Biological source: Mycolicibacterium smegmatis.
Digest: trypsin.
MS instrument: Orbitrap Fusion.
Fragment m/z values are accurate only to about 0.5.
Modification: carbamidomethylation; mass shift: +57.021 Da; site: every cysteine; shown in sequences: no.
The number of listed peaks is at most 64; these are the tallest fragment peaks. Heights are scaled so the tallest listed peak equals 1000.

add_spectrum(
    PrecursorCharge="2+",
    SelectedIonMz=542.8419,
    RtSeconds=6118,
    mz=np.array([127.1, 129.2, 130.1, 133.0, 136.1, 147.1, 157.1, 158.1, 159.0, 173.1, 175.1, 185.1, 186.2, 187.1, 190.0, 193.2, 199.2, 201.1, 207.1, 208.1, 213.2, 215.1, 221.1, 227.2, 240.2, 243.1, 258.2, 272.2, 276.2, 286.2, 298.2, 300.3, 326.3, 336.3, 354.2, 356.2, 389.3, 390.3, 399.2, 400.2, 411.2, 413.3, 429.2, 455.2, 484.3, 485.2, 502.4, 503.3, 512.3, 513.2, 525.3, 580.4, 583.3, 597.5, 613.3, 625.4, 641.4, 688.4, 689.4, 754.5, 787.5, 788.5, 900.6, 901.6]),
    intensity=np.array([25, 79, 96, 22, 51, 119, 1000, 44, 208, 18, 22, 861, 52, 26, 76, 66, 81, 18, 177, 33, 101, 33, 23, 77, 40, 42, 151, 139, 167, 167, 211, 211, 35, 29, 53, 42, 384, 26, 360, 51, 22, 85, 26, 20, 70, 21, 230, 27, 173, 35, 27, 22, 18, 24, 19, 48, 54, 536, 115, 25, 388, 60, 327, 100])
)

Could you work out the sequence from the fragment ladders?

Given a precursor m/z of 542.8419 and a charge of 2+, the neutral mass equals 1083.669 Da.

Start at 19.018 (water plus a proton) and follow the y series from the C-terminus:
y1 147.1: +128.1 = K/Q
y2 276.2: +129.1 = E
y3 389.3: +113.1 = L/I
y4 502.4: +113.1 = L/I
y5 688.4: +186.0 = W
y6 787.5: +99.1 = V
y7 900.6: +113.1 = L/I
From the last y ion to the intact peptide (MH+): 184.1 = a gap consistent with A + L/I, or P + S

b ions read from the N-terminal end; the starting point is a proton (1.007):
b2 185.1: +184.1 = a gap consistent with A + L/I, or P + S
b3 298.2: +113.1 = L/I
b5 583.3: +285.1 = a gap consistent with E + R, or V + W

Putting the steps together: (184.1 Da)LVWLLE(K/Q). This is not a full sequence. Mass does not tell L from I, so L stands for either.

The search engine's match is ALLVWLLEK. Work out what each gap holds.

The gap of 184.1 is AL, calculated 184.121.
Peptide mass: 1083.669 Da (calculated).

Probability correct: 99%
Fragment annotation: 129.2 [y1-H2O] | 130.1 [y1-NH3] | 147.1 [y1] | 157.1 [a2] | 159.0 [imm(W)] | 185.1 [b2] | 258.2 [y2-H2O] | 276.2 [y2] | 298.2 [b3] | 389.3 [y3] | 390.3 [y3 M+1] | 484.3 [y4-H2O] | 485.2 [y4-H2O M+1] | 502.4 [y4] | 503.3 [y4 M+1] | 583.3 [b5] | 688.4 [y5] | 689.4 [y5 M+1] | 787.5 [y6] | 788.5 [y6 M+1] | 900.6 [y7] | 901.6 [y7 M+1]